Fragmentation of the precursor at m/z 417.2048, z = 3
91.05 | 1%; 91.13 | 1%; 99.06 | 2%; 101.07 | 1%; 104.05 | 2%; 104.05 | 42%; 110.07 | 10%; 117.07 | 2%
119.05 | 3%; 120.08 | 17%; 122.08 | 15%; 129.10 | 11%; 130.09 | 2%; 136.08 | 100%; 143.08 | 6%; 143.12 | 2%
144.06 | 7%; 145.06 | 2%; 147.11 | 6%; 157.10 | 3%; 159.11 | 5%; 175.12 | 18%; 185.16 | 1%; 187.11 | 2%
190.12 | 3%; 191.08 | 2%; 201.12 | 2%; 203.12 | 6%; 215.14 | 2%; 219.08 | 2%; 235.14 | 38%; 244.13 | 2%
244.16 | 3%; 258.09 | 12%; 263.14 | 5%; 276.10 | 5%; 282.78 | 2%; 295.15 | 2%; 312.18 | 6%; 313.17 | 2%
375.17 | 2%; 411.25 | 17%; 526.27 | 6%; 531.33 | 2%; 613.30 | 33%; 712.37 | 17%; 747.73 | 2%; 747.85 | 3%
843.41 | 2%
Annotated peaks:
m/z 175.12: y1
m/z 312.18: y2
m/z 411.25: y3
m/z 526.27: y4
m/z 613.30: y5
m/z 712.37: y6
m/z 843.41: y7
m/z 263.14: b2
m/z 295.15: y2-NH3
m/z 235.14: a2
m/z 117.07: internal GS-CO
m/z 129.10: internal VG-CO
m/z 145.06: internal GS
m/z 157.10: internal VG
m/z 159.11: internal VS-CO
m/z 187.11: internal VS
m/z 191.08: internal SM-CO
m/z 219.08: internal SM
m/z 244.13: internal VGS
m/z 258.09: internal GSM-H2O
m/z 276.10: internal GSM
m/z 375.17: internal VGSM
m/z 104.05: M immonium
m/z 110.07: H immonium
m/z 136.08: Y immonium
First choice: YVGSMVSDVHR (prob. 0.99)
Chemical formula: C53H84N16O17S
Error: +0.4 ppm
Share of listed intensity explained: 79%
Bond coverage: 8 of 10
Order not fixed by the main ion series: Y1-V2, G3-S4

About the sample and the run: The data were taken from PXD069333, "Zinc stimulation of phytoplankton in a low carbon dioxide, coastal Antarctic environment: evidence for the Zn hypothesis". Recorded for this sample: organism: marine phytoplankton community (marine metagenome); material: seawater particulate biomass on GFF filter; setting: coastal Antarctic surface ocean, shipboard incubation. The proteins underwent trypsin digestion. MS used: Orbitrap Fusion.